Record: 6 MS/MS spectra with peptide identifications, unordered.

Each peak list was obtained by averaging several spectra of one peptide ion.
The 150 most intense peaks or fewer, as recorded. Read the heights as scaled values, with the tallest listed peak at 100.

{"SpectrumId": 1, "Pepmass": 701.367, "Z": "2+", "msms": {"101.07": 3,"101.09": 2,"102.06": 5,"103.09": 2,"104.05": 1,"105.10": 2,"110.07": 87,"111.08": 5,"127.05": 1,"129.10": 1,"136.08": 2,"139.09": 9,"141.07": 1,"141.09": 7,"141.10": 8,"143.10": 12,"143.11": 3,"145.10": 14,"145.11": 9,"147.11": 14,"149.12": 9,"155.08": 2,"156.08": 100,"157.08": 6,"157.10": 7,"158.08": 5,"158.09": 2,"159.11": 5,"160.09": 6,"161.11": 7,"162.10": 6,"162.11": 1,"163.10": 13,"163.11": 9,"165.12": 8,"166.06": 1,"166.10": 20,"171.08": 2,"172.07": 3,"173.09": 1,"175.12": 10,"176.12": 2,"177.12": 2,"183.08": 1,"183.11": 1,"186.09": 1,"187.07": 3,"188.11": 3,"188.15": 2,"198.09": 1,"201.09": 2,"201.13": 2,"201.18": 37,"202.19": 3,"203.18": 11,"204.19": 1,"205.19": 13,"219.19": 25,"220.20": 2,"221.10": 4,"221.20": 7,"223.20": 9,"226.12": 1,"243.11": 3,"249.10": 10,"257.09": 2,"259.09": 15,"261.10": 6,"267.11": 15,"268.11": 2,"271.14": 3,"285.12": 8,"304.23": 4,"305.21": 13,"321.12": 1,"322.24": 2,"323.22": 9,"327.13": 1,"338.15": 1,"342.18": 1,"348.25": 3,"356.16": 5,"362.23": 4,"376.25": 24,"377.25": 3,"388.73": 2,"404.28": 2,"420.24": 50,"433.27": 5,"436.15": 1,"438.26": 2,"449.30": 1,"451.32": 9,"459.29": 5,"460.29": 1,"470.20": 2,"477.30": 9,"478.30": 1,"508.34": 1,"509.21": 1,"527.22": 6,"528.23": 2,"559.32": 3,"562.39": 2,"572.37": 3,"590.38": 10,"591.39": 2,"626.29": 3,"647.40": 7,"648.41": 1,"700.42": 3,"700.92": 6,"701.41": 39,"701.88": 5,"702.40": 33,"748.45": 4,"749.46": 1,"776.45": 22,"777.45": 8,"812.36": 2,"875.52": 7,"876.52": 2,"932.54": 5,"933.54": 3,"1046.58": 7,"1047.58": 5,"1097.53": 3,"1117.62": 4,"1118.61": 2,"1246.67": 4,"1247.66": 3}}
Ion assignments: 102.06 is imm(E), 110.07 is imm(H), 111.08 is imm(H) 13C, 129.10 is internal VG-CO, 156.08 is y1, 157.08 is y1 13C, 157.10 is internal VG, 158.09 is internal NA-CO, 172.07 is internal GN, 173.09 is internal AE-CO, 183.08 is internal AE-H2O, 186.09 is internal NA, 187.07 is internal GE, 201.09 is internal AE, 243.11 is internal GNA, 267.11 is y2-H2O, 268.11 is y2-H2O 13C, 271.14 is internal VGN, 285.12 is y2, 305.21 is cleaved tag, 338.15 is y3-H2O, 342.18 is internal VGNA, 348.25 is a1, 356.16 is y3, 376.25 is b1, 377.25 is b1 13C, 449.30 is a2, 459.29 is b2-H2O, 460.29 is b2-H2O 13C, 470.20 is y4, 477.30 is b2, 478.30 is b2 13C, 509.21 is y5-H2O, 527.22 is y5, 528.23 is y5 13C, 562.39 is a3, 572.37 is b3-H2O, 590.38 is b3, 591.39 is b3 13C, 626.29 is y6, 647.40 is b4, 648.41 is b4 13C, 748.45 is a5, 749.46 is a5 13C, 776.45 is b5, 777.45 is b5 13C, 812.36 is y8, 875.52 is b6, 876.52 is b6 13C, 932.54 is b7, 933.54 is b7 13C, 1046.58 is b8, 1047.58 is b8 13C, 1117.62 is b9, 1118.61 is b9 13C, 1246.67 is b10, 1247.66 is b10 13C
Leading candidate: [iTRAQ8plex]-ATLGEVGNAEH (prob. 99%)
PTMs: an iTRAQ 8-plex tag on the N-terminus | Theoretical neutral mass: 1400.7203 Da | Protein: Large ribosomal subunit protein uL2 (rplB, P60422)

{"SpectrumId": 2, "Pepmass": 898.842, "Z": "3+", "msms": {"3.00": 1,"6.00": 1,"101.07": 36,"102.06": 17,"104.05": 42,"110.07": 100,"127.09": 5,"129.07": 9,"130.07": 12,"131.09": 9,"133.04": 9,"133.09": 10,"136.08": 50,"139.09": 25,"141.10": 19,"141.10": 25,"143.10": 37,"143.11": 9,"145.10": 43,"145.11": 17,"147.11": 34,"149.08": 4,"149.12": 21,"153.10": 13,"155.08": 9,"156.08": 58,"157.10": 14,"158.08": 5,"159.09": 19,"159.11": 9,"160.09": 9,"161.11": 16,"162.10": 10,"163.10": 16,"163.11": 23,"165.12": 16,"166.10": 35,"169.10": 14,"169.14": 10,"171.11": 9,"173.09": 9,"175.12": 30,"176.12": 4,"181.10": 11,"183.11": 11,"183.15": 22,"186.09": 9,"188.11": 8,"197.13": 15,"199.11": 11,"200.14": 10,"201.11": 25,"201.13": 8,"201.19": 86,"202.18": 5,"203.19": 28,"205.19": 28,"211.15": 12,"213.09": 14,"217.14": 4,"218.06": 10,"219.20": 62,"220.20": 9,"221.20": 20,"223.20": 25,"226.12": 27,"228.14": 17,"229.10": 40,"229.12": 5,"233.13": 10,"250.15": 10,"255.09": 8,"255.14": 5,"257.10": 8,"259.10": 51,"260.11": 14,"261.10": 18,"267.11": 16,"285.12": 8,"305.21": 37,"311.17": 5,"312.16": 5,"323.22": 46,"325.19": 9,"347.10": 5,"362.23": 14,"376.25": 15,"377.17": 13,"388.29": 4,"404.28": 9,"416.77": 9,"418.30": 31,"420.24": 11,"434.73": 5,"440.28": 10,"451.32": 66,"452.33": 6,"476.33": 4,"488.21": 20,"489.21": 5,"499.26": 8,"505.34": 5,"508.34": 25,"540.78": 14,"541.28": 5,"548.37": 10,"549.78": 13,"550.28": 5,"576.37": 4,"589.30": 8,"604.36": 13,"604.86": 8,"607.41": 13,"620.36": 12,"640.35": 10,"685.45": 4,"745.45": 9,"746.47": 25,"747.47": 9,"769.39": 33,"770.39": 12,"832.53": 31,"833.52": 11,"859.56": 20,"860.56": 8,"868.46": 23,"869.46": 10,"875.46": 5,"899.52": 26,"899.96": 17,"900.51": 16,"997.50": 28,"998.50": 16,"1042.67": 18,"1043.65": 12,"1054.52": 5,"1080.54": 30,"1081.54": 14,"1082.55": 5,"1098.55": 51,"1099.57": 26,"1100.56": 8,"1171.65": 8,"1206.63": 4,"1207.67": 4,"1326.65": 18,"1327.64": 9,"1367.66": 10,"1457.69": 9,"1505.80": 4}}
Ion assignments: 101.07 is imm(Q), 102.06 is imm(E), 133.04 is imm(C(cam)), 305.21 is cleaved tag, 362.23 is b1, 416.77 is y5++, 451.32 is y1, 452.33 is y1 13C, 508.34 is y2, 548.37 is a3, 576.37 is b3, 607.41 is y3, 745.45 is y11++, 746.47 is b5, 747.47 is b5 13C, 832.53 is y5, 833.52 is y5 13C, 859.56 is b6, 860.56 is b6 13C, 1042.67 is y7, 1505.80 is b12
Leading candidate: [iTRAQ8plex]-GLTLGIGC[Carbamidomethyl]ETAQFPLPQVGK[iTRAQ8plex] (prob. 90%)
PTMs: an iTRAQ 8-plex tag on the N-terminus, carbamidomethylation on C8 and an iTRAQ 8-plex tag on K20 | Theoretical neutral mass: 2693.5036 Da | Protein: Glutamate--cysteine ligase (gshA, P0A6W9)

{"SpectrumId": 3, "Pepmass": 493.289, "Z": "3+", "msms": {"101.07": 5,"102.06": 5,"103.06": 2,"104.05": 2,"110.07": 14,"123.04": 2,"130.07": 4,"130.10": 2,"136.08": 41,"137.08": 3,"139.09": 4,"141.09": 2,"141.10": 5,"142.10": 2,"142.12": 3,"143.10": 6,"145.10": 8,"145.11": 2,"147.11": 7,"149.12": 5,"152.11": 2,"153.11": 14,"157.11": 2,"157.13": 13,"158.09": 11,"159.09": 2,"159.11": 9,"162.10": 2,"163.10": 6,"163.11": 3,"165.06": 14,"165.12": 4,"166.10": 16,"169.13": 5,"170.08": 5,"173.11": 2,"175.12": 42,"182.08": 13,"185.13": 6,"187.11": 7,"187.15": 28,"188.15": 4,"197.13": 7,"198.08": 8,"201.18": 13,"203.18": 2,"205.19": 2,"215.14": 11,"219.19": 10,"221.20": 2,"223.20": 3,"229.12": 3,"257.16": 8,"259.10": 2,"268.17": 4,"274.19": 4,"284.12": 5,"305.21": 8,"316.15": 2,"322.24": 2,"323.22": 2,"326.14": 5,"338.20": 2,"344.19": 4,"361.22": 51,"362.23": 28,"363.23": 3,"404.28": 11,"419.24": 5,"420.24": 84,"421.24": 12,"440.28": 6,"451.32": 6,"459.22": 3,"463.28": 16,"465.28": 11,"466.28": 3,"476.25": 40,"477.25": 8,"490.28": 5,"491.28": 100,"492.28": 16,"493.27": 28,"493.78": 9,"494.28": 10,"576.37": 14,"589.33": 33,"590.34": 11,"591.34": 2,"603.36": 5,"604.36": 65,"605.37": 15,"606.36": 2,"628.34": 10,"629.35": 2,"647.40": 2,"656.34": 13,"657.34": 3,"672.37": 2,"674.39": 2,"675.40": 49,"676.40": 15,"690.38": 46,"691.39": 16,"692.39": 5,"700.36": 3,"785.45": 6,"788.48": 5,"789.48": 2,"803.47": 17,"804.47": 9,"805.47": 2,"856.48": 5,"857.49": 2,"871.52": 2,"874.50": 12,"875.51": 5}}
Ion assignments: 157.11 is y1-H2O, 157.13 is internal AL-CO, 158.09 is y1-NH3, 159.11 is internal SV-CO, 175.12 is y1, 185.13 is internal AL, 187.11 is internal SV, 187.15 is internal LT-CO, 188.15 is internal LT-CO 13C, 197.13 is internal LT-H2O, 215.14 is internal LT, 229.12 is internal LD, 257.16 is y2-NH3, 274.19 is y2, 305.21 is cleaved tag, 316.15 is internal LDS, 344.19 is y3-NH3, 361.22 is y3, 362.23 is y3 13C, 363.23 is y3 13C2, 420.24 is b1, 421.24 is b1 13C, 459.22 is y4-NH3, 463.28 is a2, 476.25 is y4, 477.25 is y4 13C, 491.28 is b2, 492.28 is b2 13C, 576.37 is a3, 589.33 is y5, 590.34 is y5 13C, 591.34 is y5 13C2, 604.36 is b3, 605.37 is b3 13C, 606.36 is b3 13C2, 647.40 is a4, 672.37 is y6-H2O, 675.40 is b4, 676.40 is b4 13C, 690.38 is y6, 691.39 is y6 13C, 692.39 is y6 13C2, 785.45 is y7-H2O, 788.48 is b5, 789.48 is b5 13C, 803.47 is y7, 804.47 is y7 13C, 805.47 is y7 13C2, 856.48 is y8-H2O, 857.49 is y8-H2O 13C, 871.52 is b6-H2O, 874.50 is y8, 875.51 is y8 13C
Leading candidate: [iTRAQ8plex]-DALALTLDSVR (prob. 99%)
PTMs: an iTRAQ 8-plex tag on the N-terminus | Theoretical neutral mass: 1476.8455 Da | Protein: Iron-sulfur cluster assembly protein SufD (sufD, P77689)

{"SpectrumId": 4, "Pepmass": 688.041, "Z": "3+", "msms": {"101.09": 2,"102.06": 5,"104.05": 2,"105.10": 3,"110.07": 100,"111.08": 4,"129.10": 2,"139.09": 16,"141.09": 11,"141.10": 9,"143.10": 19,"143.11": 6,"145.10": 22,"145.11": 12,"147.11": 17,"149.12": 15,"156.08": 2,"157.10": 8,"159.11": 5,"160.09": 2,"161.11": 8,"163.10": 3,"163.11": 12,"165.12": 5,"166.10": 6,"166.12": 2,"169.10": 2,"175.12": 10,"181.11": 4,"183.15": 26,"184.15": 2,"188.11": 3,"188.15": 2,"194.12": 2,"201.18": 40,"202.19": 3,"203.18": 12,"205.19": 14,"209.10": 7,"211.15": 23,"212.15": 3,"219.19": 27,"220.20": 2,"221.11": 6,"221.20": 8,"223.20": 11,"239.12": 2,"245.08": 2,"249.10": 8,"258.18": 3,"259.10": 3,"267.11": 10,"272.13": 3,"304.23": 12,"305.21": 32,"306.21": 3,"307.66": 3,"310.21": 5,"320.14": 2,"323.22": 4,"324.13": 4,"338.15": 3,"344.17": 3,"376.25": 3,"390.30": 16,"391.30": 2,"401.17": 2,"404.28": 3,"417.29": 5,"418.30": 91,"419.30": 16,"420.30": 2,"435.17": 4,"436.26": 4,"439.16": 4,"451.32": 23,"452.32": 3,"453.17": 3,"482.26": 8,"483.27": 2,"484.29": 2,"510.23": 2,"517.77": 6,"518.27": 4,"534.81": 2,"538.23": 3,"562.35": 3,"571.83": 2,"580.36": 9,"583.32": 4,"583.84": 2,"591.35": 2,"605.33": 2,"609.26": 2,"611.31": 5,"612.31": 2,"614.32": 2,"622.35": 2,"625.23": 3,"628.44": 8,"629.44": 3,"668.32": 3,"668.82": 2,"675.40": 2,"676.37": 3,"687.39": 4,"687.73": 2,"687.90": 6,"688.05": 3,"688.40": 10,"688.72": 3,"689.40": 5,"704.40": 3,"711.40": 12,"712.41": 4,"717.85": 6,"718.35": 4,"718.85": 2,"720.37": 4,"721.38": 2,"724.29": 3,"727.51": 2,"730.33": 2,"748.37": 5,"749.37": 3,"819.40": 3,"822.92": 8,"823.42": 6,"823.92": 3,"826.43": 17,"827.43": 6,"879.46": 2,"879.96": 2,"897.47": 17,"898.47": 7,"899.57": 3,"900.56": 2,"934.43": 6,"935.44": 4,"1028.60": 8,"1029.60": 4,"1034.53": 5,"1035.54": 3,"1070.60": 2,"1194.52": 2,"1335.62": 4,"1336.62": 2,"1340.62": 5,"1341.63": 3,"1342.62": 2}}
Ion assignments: 102.06 is imm(E), 104.05 is imm(M), 110.07 is imm(H), 111.08 is imm(H) 13C, 272.13 is internal VGD, 305.21 is cleaved tag, 306.21 is cleaved tag 13C, 310.21 is internal PIV, 320.14 is internal EHA-H2O, 324.13 is internal HAD, 338.15 is internal EHA, 390.30 is a1, 391.30 is a1 13C, 401.17 is internal VGDE, 418.30 is b1, 419.30 is b1 13C, 420.30 is b1 13C2, 439.16 is internal GDEH, 451.32 is y1, 452.32 is y1 13C, 453.17 is internal DEHA, 482.26 is internal PIVGD, 483.27 is internal PIVGD 13C, 517.77 is y6++, 518.27 is y6++ 13C, 562.35 is y2-H2O, 580.36 is y2, 611.31 is internal PIVGDE, 612.31 is internal PIVGDE 13C, 628.44 is b3, 629.44 is b3 13C, 668.32 is y9++, 668.82 is y9++ 13C, 676.37 is b10++, 688.05 is parent+++, 711.40 is y3, 712.41 is y3 13C, 717.85 is y10++, 718.35 is y10++ 13C, 718.85 is y10++ 13C2, 727.51 is b4, 822.92 is y12++, 823.42 is y12++ 13C, 823.92 is y12++ 13C2, 826.43 is y4, 827.43 is y4 13C, 879.46 is y5-H2O, 897.47 is y5, 898.47 is y5 13C, 1028.60 is b7, 1029.60 is b7 13C, 1034.53 is y6, 1035.54 is y6 13C, 1335.62 is y9, 1336.62 is y9 13C
Leading candidate: [iTRAQ8plex]-IPIVGDEHADMEK[iTRAQ8plex] (prob. 99%)
PTMs: an iTRAQ 8-plex tag on the N-terminus and an iTRAQ 8-plex tag on K13 | Theoretical neutral mass: 2061.1026 Da | Protein: Valine--tRNA ligase (valS, P07118)

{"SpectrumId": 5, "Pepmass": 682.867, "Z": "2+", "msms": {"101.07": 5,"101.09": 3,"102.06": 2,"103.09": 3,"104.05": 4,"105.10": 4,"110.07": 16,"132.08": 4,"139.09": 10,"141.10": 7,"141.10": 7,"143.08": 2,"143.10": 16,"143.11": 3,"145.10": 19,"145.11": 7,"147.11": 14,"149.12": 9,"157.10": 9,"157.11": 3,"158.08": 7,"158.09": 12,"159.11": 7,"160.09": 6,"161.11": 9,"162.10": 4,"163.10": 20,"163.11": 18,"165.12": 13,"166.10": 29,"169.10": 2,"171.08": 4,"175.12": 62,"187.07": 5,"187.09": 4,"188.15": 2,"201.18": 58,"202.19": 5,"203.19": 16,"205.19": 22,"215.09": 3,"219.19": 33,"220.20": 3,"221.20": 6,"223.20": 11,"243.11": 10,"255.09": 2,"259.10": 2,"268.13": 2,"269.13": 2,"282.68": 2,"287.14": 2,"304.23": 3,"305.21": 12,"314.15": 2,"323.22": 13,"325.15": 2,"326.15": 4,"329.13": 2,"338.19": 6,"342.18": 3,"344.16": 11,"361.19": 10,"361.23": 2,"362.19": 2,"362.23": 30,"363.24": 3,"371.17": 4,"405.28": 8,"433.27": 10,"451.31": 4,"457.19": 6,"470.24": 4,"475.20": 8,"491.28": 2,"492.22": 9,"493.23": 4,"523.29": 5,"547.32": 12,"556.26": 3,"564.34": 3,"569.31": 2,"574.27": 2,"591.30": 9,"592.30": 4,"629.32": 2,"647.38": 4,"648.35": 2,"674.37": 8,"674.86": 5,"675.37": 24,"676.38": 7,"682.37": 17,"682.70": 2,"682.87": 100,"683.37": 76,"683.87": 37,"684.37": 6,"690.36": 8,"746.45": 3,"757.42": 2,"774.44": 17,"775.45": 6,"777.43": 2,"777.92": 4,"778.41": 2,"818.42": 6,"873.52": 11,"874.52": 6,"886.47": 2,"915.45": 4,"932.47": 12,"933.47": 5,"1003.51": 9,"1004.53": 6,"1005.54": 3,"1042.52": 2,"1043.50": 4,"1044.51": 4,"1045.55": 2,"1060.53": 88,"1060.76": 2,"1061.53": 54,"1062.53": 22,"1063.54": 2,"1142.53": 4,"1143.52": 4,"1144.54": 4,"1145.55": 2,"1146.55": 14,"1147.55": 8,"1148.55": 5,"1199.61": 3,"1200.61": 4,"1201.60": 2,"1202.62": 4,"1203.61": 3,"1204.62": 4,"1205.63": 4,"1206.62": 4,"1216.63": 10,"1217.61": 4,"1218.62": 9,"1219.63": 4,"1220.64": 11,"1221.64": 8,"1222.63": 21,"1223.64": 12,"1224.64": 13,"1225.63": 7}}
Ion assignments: 101.07 is imm(Q), 102.06 is imm(E), 104.05 is imm(M), 157.11 is y1-H2O, 158.09 is y1-NH3, 175.12 is y1, 287.14 is y2-NH3, 305.21 is cleaved tag, 314.15 is internal ANQ, 342.18 is internal NQV, 344.16 is y3-NH3, 361.19 is y3, 362.19 is y3 13C, 362.23 is b1, 363.24 is b1 13C, 405.28 is a2, 433.27 is b2, 475.20 is y4-NH3, 492.22 is y4, 493.23 is y4 13C, 547.32 is b3, 574.27 is y5-NH3, 591.30 is y5, 592.30 is y5 13C, 647.38 is a4, 674.37 is parent-NH3++, 674.86 is parent-NH3++ 13C, 675.37 is b4, 676.38 is b4 13C, 682.87 is parent++, 683.37 is parent++ 13C, 683.87 is parent++ 13C2, 684.37 is parent++ 13C3, 690.36 is y6, 746.45 is a5, 757.42 is b5-NH3, 774.44 is b5, 775.45 is b5 13C, 818.42 is y7, 873.52 is b6, 874.52 is b6 13C, 915.45 is y8-NH3, 932.47 is y8, 933.47 is y8 13C, 1003.51 is y9, 1004.53 is y9 13C, 1005.54 is y9 13C2
Leading candidate: [iTRAQ8plex]-GANQVVMGER (prob. 99%)
PTMs: an iTRAQ 8-plex tag on the N-terminus | Theoretical neutral mass: 1363.7185 Da | Protein: Putative cation/proton antiporter YbaL (ybaL, P39830)

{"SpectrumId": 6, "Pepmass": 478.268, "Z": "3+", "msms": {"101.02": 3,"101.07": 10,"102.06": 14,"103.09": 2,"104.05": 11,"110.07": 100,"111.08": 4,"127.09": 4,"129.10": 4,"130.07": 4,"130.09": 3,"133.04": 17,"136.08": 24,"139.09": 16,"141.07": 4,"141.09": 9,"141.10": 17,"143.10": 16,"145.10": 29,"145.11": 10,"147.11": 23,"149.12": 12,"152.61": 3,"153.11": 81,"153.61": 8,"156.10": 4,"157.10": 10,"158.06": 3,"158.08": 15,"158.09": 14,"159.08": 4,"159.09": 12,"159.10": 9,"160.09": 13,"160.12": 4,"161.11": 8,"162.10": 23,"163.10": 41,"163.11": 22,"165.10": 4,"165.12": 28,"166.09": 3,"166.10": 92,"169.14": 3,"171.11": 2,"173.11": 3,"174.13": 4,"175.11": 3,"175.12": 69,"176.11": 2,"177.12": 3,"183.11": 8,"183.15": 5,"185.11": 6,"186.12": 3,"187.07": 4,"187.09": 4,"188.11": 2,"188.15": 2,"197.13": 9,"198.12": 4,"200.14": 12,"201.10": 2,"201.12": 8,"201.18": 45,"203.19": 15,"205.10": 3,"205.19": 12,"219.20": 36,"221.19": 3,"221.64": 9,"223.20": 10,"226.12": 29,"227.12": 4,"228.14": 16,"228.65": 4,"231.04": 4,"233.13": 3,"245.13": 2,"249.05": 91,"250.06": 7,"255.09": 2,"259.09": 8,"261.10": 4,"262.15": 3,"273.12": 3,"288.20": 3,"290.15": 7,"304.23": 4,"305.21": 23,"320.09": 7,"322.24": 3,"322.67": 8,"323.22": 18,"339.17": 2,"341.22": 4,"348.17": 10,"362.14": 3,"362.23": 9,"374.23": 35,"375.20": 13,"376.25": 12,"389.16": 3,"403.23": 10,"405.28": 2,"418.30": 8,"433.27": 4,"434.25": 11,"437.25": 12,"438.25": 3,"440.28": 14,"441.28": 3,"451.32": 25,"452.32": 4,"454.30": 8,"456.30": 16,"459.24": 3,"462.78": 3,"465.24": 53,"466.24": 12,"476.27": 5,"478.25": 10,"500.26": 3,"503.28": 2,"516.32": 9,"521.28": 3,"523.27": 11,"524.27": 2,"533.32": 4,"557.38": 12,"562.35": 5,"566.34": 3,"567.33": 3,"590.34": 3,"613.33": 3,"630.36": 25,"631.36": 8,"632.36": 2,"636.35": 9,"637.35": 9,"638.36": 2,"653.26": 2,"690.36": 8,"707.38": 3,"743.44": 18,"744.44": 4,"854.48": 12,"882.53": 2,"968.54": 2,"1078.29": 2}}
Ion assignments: 101.07 is imm(Q), 133.04 is imm(C(cam)), 158.09 is y1-NH3, 175.12 is y1, 273.12 is y2-NH3, 290.15 is y2, 305.21 is cleaved tag, 403.23 is y3, 437.25 is a1, 438.25 is a1 13C, 465.24 is b1, 466.24 is b1 13C, 476.27 is y8-NH3++, 516.32 is y4, 613.33 is y5-NH3, 630.36 is y5, 631.36 is y5 13C, 632.36 is y5 13C2, 690.36 is b3, 743.44 is y6, 744.44 is y6 13C, 854.48 is y7-NH3, 968.54 is y8
Leading candidate: [iTRAQ8plex]-C[Carbamidomethyl]PQINLIDR (prob. 99%)
PTMs: an iTRAQ 8-plex tag on the N-terminus and carbamidomethylation on C1 | Theoretical neutral mass: 1431.7811 Da | Protein: Uncharacterized protein YbiB (ybiB, P30177)

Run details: Derived from Escherichia coli. Precursor fragmentation: HCD.